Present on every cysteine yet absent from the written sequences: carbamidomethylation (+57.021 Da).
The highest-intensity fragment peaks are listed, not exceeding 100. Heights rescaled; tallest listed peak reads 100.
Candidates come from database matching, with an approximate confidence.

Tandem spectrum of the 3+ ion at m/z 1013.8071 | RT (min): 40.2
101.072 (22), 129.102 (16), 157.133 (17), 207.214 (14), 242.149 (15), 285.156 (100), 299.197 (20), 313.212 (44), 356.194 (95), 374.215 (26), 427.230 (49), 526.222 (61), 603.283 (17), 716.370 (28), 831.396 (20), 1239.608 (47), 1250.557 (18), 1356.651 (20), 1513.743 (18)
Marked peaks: 374.215 = y4; 603.283 = y7 +GGD; 716.370 = y8 +L; 831.396 = y9 +D; 1356.651 = y15; 1250.557 = y26++; 285.156 = b2 +[+43.0058]-LQ; 356.194 = b3 +A; 427.230 = b4 +A; 1239.608 = b12; 129.102 = a1; 101.072 = imm. Q
Proposed sequence: [+43.0058]-LQAALDNEAGGRPAM[+15.9949]EPGNGSLDLGGDAAGR
Probability: 0.40
Other possibilities: nothing close

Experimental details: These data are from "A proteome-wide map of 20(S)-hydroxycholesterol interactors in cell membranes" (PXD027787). Taxon: Mus musculus. Sample details: strain: NIH3T3; material: cell lysate; extract: biotinylated 20(S)-hydroxycholesterol probe pulldown. Proteins were cut into peptides with trypsin. Fragmentation method: HCD.